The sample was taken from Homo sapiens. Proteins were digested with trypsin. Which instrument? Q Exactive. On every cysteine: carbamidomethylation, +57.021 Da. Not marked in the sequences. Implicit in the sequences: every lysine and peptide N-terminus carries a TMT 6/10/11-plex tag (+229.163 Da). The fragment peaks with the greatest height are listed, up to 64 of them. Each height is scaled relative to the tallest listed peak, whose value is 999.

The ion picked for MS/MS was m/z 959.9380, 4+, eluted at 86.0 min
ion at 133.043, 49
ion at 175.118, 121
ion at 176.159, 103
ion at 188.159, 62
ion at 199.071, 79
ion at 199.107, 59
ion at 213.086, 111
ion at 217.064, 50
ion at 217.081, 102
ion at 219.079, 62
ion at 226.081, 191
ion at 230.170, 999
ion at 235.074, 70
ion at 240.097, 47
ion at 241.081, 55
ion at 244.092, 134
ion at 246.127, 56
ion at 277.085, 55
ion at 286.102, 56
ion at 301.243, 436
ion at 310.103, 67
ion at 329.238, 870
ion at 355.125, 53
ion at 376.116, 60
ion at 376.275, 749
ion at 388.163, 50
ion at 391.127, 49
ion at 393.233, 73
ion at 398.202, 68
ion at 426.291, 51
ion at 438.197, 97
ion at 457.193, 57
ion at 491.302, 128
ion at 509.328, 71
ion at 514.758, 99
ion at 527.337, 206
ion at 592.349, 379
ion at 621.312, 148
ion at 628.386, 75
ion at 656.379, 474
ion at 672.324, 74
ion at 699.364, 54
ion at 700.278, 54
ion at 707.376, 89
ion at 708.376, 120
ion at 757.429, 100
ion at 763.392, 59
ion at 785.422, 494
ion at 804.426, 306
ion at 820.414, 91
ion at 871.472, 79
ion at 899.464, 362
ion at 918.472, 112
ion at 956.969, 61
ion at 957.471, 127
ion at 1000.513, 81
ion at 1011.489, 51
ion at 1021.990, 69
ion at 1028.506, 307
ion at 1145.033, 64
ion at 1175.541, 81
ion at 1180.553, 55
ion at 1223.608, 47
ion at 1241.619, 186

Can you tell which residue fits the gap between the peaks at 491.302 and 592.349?
The separation is 101.047, consistent with threonine (T) at residue mass 101.048.

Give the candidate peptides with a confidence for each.
VPTEENEM[+15.9949]SSEADMECLNQRPPENPDTDK
Assignment confidence: probable
Could also be: VPTEENEMSSEADM[+15.9949]ECLNQRPPENPDTDK, unlikely

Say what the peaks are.
Imm-C(cam) at 133.04, internal SE-H2O at 199.07, internal PT at 199.11, internal PD at 213.09, internal M[+15.9949]S-H2O at 217.06, internal SE at 217.08, internal EN-H2O at 226.08, whole tag at 230.17, internal M[+15.9949]S at 235.07, internal EN at 244.09, internal EM[+15.9949] at 277.09, a1 at 301.24, b1 at 329.24, internal DME at 376.12, y1 at 376.28, internal CLN at 388.16, internal NEM[+15.9949] at 391.13, b2 at 426.29, internal PPEN at 438.20, internal PTEE at 457.19, y2 at 491.30, b3-H2O at 509.33, b3 at 527.34, y3 at 592.35, y9++ at 621.31, a4 at 628.39, b4 at 656.38, y10++ at 699.36, internal PTEENE at 700.28, y4 at 707.38, a5 at 757.43, y11++ at 763.39, b5 at 785.42, y5 at 804.43, y12++ at 820.41, a6 at 871.47, b6 at 899.46, y6 at 918.47, y14++ at 956.97, y14++ 13C at 957.47, a7 at 1000.51, b7-NH3 at 1011.49, b7 at 1028.51, b8 at 1175.54, y9-H2O at 1223.61, y9 at 1241.62

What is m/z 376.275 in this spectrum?
m/z: 376.275 | Ion: y1 | Description: the last residue (K), charge 1+

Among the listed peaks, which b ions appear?
b1, b2, b3, b4, b5, b6, b7 and b8.